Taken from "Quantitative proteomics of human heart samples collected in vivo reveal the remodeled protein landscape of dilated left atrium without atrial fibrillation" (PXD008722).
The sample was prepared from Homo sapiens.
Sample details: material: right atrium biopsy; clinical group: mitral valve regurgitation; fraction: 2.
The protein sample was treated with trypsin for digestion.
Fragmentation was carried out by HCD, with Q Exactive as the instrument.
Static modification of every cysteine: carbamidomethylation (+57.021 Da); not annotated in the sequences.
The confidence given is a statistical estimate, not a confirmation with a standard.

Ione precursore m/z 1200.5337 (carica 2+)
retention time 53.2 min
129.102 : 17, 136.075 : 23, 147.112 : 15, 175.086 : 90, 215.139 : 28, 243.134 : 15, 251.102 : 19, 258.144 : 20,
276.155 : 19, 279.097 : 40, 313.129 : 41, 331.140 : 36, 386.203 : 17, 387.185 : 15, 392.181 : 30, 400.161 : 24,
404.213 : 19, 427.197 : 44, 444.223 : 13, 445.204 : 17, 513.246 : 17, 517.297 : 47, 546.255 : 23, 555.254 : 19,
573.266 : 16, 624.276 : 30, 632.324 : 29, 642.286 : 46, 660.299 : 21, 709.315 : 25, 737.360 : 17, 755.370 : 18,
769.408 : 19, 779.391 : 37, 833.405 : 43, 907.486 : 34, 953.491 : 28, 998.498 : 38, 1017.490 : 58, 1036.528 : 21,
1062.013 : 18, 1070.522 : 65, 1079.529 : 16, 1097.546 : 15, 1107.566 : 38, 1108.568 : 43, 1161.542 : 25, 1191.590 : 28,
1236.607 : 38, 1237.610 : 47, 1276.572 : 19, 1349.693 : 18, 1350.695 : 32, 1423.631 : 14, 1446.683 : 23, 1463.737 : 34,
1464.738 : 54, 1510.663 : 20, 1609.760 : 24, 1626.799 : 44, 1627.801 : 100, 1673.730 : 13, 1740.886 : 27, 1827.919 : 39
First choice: DYLATYYSFDGSPSPEAEM[Oxidation]LK, 0.99
Chemical formula: C108H154N22O38S; Calculated monoisotopic mass: 2399.0515 Da; Error: +0.6 ppm; Source protein: Indolethylamine N-methyltransferase (INMT, O95050); Position in protein: 19-39; Protein's organism: Homo sapiens; Neutral mass: 2399.053 Da; Residues the ladder does not order: D1-Y2, A4-Y6, G11-S12, P13-S14, P15-L20
Fragment annotation:
129.102 → y1-H2O
136.075 → Y immonium
147.112 → y1
251.102 → a2
279.097 → b2
392.181 → b3
445.204 → b4-H2O
546.255 → b5-H2O
709.315 → b6-H2O
769.408 → y7-CH4SO
833.405 → y7
953.491 → y9-CH4SO
1017.490 → y9
1097.546 → y11-CH4SO
1161.542 → y11
1276.572 → y12
1423.631 → y13
1510.663 → y14
1673.730 → y15